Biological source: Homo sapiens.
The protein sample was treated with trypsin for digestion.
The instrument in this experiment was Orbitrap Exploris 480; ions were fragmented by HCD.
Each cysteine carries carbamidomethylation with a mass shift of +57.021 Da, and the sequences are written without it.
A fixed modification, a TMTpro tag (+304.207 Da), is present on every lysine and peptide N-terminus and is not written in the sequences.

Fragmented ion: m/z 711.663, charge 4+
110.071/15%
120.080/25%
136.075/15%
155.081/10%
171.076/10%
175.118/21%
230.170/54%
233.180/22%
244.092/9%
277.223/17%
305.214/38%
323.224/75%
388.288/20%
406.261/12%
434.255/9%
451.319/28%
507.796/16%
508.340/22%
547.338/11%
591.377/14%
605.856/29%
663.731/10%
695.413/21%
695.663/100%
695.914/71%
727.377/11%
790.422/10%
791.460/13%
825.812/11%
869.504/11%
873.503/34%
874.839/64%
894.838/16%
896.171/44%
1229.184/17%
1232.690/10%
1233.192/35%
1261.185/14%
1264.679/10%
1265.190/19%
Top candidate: TIEKFEKEAAEM(ox)GK
How sure: 0.90
Chemical formula: C102[13C]28H215N21[15N]8O37S | Monoisotopic mass: 2842.6257 Da | Matched intensity: 33% | Bond coverage: 4 of 13 | Measured neutral mass: 2842.623 Da | Residues the ladder does not order: I2-A9, A10-M12
Peak identities:
451.319 y1
508.340 y2
406.261 b1
663.731 b9+++
591.377 y3-CH4SO
791.460 y5-CH4SO
695.663 p-CH4SO++++
120.080 immonium F
305.214 cleaved tag
695.914 p-CH4SO++++ isotope